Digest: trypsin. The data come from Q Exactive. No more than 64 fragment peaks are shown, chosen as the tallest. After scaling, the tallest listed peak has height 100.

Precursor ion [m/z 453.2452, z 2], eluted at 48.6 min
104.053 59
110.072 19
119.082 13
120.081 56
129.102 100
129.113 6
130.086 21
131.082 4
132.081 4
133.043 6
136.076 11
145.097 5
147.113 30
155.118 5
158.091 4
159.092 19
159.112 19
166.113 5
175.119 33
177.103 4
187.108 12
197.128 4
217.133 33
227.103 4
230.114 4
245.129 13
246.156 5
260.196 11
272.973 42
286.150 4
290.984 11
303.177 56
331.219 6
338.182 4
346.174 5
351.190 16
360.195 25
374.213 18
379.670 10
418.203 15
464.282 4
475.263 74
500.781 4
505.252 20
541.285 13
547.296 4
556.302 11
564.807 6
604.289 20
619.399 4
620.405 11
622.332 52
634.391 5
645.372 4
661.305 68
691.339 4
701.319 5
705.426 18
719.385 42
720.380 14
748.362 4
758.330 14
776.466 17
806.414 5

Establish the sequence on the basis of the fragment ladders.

The precursor's neutral mass is 904.476 Da, given m/z 453.2452 and charge 2+.

The y series is read from the C-terminus and starts from water plus a proton (19.018):
y1 175.119: +156.101 = R
y2 246.156: +71.037 = A
y3 303.177: +57.021 = G
y4 374.213: +71.036 = A
y5 475.263: +101.050 = T
y6 622.332: +147.069 = F
y7 719.385: +97.053 = P
y8 806.414: +87.029 = S
From the final y ion to the full peptide (MH+): 99.07 = V

So the match is VSPFTAGAR, and its mass works out to 904.477 Da.

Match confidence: very high, 99%
Matched peaks:
Imm-F 120.081
Imm-R 129.113
y1-NH3 158.091
a2 159.112
y1 175.119
b2 187.108
internal TAG 230.114
y2 246.156
y3-NH3 286.150
y3 303.177
internal PFT 346.174
y7-H2O^2 351.190
y7^2 360.195
y4 374.213
y5 475.263
y6 622.332
y7 719.385
y8 806.414